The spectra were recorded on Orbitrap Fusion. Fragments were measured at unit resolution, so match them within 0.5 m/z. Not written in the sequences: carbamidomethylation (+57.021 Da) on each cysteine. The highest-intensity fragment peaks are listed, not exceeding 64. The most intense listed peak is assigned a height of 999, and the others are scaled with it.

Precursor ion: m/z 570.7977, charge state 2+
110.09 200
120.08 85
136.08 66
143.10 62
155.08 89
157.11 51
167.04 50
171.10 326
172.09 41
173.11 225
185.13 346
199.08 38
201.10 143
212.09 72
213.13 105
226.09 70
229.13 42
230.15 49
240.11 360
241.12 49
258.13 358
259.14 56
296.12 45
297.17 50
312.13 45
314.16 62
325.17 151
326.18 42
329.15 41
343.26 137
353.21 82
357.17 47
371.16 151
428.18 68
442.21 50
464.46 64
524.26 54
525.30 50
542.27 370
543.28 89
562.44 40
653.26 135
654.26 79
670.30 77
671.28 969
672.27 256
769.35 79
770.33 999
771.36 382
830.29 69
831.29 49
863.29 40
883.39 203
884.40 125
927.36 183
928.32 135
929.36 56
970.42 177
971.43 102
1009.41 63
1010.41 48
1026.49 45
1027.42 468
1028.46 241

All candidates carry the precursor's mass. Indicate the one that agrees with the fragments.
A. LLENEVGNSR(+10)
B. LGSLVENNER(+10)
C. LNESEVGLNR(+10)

Which one? B, LGSLVENNER(+10).

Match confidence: 0.99
Labelled peaks: 185.13 [y1+] | 314.16 [y2+] | 428.18 [y3+] | 542.27 [y4+] | 671.28 [y5+] | 770.33 [y6+] | 883.39 [y7+] | 970.42 [y8+] | 1027.42 [y9+] | 171.10 [b2+] | 258.13 [b3+] | 371.16 [b4+] | 167.04 [y1-H2O+] | 296.12 [y2-H2O+] | 297.17 [y2-NH3+] | 524.26 [y4-H2O+] | 653.26 [y5-H2O+] | 1009.41 [y9-H2O+] | 240.11 [b3-H2O+] | 353.21 [b4-H2O+] | 143.10 [a2+] | 230.15 [a3+] | 343.26 [a4+] | 543.28 [y4+ isotope] | 672.27 [y5+ isotope] | 771.36 [y6+ isotope] | 884.40 [y7+ isotope] | 971.43 [y8+ isotope] | 1028.46 [y9+ isotope]